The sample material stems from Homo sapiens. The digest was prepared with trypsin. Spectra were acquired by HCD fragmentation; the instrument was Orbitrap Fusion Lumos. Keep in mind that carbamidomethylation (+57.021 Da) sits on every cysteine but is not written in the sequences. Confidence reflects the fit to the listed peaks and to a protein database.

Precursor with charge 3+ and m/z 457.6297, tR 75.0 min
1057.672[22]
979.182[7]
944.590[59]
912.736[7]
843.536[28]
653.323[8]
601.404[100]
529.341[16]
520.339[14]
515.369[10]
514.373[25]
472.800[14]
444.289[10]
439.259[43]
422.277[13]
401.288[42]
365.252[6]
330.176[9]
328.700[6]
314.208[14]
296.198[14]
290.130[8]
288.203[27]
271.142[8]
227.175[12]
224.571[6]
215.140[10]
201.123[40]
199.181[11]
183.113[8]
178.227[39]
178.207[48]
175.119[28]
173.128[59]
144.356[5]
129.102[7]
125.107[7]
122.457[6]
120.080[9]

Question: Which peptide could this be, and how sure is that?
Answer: LSILTK[GG]SLLLR
Certainty: almost certain
Could also be: none

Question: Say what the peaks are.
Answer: a2 (173.128), y1 (175.119), b2-18 (183.113), int IL-28 (199.181), b2 (201.123), int LT (215.140), int IL (227.175), y2 (288.203), b3-18 (296.198), b3 (314.208), int K[GG]S (330.176), y3 (401.288), y6^2 (422.277), y7^2 (472.800), y4 (514.373), y8-18^2 (520.339), y8^2 (529.341), y5 (601.404), y6 (843.536), y7 (944.590), y8 (1057.672)

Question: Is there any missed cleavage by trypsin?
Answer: No site was missed.

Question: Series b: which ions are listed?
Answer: b2 and b3.

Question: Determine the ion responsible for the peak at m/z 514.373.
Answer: The ion observed at m/z 514.373 is y4. It represents the last 4 residues (LLLR), charge 1+.

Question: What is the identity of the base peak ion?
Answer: Assignment for m/z 601.404: y5, i.e. the last 5 residues (SLLLR), charge 1+.